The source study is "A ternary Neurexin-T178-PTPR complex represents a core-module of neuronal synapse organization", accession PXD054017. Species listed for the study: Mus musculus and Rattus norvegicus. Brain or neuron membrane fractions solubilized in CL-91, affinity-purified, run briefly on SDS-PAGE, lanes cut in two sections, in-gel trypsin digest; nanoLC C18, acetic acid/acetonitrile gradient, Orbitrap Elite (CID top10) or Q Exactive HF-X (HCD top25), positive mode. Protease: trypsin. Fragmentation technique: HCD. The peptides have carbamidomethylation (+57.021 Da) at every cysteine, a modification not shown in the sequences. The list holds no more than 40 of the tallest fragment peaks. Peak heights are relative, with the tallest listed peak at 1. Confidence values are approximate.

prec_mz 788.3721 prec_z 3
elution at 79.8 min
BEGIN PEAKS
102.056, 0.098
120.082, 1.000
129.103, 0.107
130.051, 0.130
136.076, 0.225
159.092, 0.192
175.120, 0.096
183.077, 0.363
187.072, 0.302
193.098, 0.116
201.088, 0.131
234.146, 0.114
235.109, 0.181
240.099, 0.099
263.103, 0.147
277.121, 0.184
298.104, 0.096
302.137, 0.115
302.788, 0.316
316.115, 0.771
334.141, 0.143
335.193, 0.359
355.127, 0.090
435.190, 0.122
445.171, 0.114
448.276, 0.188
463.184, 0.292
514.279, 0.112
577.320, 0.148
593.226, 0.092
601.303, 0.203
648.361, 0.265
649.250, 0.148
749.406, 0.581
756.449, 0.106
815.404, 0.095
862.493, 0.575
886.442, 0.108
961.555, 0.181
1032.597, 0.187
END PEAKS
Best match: [Acetyl]-SADFEGYEQDFAVLTAEITSK [99%]
Matched intensity: 85%
Bonds covered: 15 of 20
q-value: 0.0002
Measured neutral mass: 2362.094 Da
Order not fixed by the main ion series: Y7-F11, S20-K21
Identified fragments:
| m/z | ion |
|---|---|
| 234.146 | y(2) |
| 335.193 | y(3) |
| 448.276 | y(4) |
| 577.320 | y(5) |
| 648.361 | y(6) |
| 749.406 | y(7) |
| 862.493 | y(8) |
| 961.555 | y(9) |
| 1032.597 | y(10) |
| 886.442 | y(16)^2+ |
| 130.051 | b(1) |
| 201.088 | b(2) |
| 316.115 | b(3) |
| 463.184 | b(4) |
| 649.250 | b(6) |
| 129.103 | y(1)-H2O |
| 159.092 | y(3)-H2O^2+ |
| 183.077 | b(2)-H2O |
| 298.104 | b(3)-H2O |
| 445.171 | b(4)-H2O |
| 102.056 | a(1) |
| 435.190 | a(4) |
| 187.072 | int AD |
| 235.109 | int DF-CO |
| 263.103 | int DF |
| 277.121 | int FE |
| 302.137 | int TAE |
| 334.141 | int ADF |
| 120.082 | Imm-F |
| 136.076 | Imm-Y |